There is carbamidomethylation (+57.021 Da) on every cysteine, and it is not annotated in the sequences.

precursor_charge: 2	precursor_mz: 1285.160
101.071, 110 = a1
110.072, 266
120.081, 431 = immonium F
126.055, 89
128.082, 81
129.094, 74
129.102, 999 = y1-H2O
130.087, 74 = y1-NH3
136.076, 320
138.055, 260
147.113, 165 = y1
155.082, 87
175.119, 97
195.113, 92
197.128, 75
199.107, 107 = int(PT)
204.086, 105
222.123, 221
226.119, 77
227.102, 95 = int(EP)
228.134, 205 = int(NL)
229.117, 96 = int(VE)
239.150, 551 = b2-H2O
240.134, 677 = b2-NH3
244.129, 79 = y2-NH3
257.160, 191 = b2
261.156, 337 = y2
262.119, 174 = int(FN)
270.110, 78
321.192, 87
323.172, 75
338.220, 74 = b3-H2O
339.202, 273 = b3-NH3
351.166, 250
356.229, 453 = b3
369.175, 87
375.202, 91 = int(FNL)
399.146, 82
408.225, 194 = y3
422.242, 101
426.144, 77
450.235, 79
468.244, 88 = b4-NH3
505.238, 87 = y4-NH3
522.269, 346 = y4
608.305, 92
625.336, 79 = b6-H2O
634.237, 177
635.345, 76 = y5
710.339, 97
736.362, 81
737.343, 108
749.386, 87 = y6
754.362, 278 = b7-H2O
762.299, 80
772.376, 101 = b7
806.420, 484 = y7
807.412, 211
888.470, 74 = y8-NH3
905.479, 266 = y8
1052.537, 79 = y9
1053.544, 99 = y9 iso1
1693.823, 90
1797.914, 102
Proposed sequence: QKVEGTEPTTAFNLFVGNLNFNK picked at isotope +1, fairly confident; else QKVEGTEPTTAFN[+0.9840]LFVGNLNFNK, doubtful
The extra dalton could be deamidation or an isotope peak.
Modifications: none; Chemical formula: C116H178N30O36; Matched intensity: 66%; Species: Homo sapiens; Measured neutral mass: 2568.305 Da (M+1 peak); Residues the ladder does not order: Q1-K2, E4-E7, P8-L14

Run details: Sample source (organism): Homo sapiens. Sample details: material: peripheral blood mononuclear cells; treatment: inflammatory stimulation; extract: nuclear proteins; method: Q Exactive LC-MS/MS. Proteins were digested with trypsin. Ions fragmented via HCD.